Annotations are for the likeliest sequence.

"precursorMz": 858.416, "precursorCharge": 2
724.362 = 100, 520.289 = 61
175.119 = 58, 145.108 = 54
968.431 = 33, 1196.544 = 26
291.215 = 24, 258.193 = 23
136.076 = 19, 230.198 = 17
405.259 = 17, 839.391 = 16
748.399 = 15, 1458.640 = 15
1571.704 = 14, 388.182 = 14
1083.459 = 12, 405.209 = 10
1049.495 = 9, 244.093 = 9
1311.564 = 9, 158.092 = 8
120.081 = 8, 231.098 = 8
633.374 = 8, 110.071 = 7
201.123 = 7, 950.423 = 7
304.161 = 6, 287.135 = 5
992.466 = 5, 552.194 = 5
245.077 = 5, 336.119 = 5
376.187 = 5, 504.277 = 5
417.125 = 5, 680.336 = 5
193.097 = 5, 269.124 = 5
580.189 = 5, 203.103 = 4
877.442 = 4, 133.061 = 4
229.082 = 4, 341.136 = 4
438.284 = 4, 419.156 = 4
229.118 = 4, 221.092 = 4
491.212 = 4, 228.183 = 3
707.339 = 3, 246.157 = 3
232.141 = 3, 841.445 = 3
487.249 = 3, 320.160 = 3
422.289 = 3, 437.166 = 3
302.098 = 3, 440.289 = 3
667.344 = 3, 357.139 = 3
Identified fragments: y1 +R (175.119), y2 +E (304.161), y3 +T (405.209), y4 +V (504.277), y5 +Y (667.344), y6 +G (724.362), y7 +D (839.391), y8 +E (968.431), y9 +D (1083.459), y10 +L (1196.544), y11 +D (1311.564), y12 +F (1458.640), b1 +[iTRAQ4plex]-L (258.193), b2 +F (405.259), b3 +D (520.289), b4 +L (633.374), b5 +D (748.399), b6 +E (877.442), b7 +D (992.466), b8 +G (1049.495), y1-NH3 (158.092), y2-NH3 (287.135), y3-NH3 (388.182), y4-NH3 (487.249), y6-NH3 (707.339), y8-H2O (950.423), a1 (230.198), int(GY-CO) (193.097), int(VT) (201.123), int(TE-CO) (203.103), int(GY) (221.092), int(DL) (229.118), int(TE) (231.098), int(DE) (245.077), int(EDG) (302.098), int(GYV) (320.160), int(DGY) (336.119), int(FDL) (376.187), int(DEDG) (417.125), int(FDLD) (491.212), imm(F) (120.081), imm(Y) (136.076), intact tag (145.108)
What it could be:
1) [iTRAQ4plex]-LFDLDEDGYVTER	confident, 99%
Formula: C73[13C]3H114N17[15N]O27
Calculated mass: 1714.8172 Da
Intensity explained: 84%
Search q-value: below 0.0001
Precursor neutral mass: 1714.817 Da

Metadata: Source organism: Mus musculus. Proteolysis was carried out with trypsin. For these measurements the instrument was Q Exactive.